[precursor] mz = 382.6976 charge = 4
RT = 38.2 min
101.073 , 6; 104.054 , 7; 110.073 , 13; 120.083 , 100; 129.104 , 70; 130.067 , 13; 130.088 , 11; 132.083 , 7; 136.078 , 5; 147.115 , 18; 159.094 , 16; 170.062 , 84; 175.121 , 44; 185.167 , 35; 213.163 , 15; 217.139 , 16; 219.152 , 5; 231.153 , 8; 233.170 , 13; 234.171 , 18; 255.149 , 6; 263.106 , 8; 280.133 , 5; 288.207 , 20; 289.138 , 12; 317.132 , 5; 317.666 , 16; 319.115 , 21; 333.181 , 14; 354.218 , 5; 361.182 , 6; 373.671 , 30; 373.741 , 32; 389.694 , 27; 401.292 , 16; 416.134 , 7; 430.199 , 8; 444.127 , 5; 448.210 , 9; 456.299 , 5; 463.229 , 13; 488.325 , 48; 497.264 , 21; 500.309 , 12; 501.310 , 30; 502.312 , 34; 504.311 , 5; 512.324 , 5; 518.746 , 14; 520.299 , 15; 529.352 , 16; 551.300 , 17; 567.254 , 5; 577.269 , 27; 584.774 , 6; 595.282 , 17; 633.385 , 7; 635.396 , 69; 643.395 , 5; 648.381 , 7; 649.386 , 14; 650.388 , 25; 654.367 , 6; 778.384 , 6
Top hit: IVFDQFGSHGQHR
Reliability: 0.99
Close rivals: n/a
Precursor mass error: +15.3 ppm
Matched intensity: 27%
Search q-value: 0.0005
Residues whose order the peaks leave open: I1-V2, D4-Q5, G10-H12
Fragment matches: [(101.073, "imm. Q"), (110.073, "imm. H"), (120.083, "imm. F"), (175.121, "y_1"), (185.167, "a_2"), (213.163, "b_2"), (317.666, "y_5++"), (361.182, "y_6++"), (389.694, "y_7++"), (463.229, "y_8++"), (497.264, "y_4"), (518.746, "y_9-NH3++"), (584.774, "y_10++"), (778.384, "y_7")]

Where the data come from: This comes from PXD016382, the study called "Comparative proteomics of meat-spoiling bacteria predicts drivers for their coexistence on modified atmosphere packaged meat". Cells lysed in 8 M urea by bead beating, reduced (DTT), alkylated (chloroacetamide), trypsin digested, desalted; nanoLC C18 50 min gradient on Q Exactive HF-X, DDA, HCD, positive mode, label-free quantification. Experimental condition: material: bacterial cells; medium: meat simulation medium; time: exponential growth phase. For digestion, trypsin was used. Instrument: Q Exactive HF-X (fragmentation by HCD).